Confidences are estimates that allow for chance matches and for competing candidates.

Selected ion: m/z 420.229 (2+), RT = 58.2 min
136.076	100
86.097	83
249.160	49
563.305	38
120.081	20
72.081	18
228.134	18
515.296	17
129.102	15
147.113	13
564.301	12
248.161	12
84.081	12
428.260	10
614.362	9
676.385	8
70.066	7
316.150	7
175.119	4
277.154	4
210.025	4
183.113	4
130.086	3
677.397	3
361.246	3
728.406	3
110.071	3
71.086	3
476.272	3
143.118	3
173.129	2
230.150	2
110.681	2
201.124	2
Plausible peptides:
- YISDLTK	99%
Modified residues: none; Explained intensity: 72%; Cleavages seen: 6 of 6
Assignments:
Imm-K-NH3: 84.08
Imm-L/I: 86.10
y1-H2O: 129.10
y1-NH3: 130.09
Imm-Y: 136.08
y1: 147.11
internal IS-CO: 173.13
internal IS-H2O: 183.11
internal IS: 201.12
y2-H2O: 230.15
y2: 248.16
a2: 249.16
b2: 277.15
internal ISD: 316.15
y3: 361.25
y4: 476.27
y5: 563.31
y6: 676.39

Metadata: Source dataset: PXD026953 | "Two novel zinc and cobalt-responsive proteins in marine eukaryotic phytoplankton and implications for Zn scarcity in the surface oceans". Experimental condition: organism: Thalassiosira pseudonana; strain: CCMP1335; material: whole cells; treatment: zinc added (no cobalt); time: log phase; medium: EDTA-buffered trace metal seawater medium. The protease here was trypsin. Measured on Q Exactive.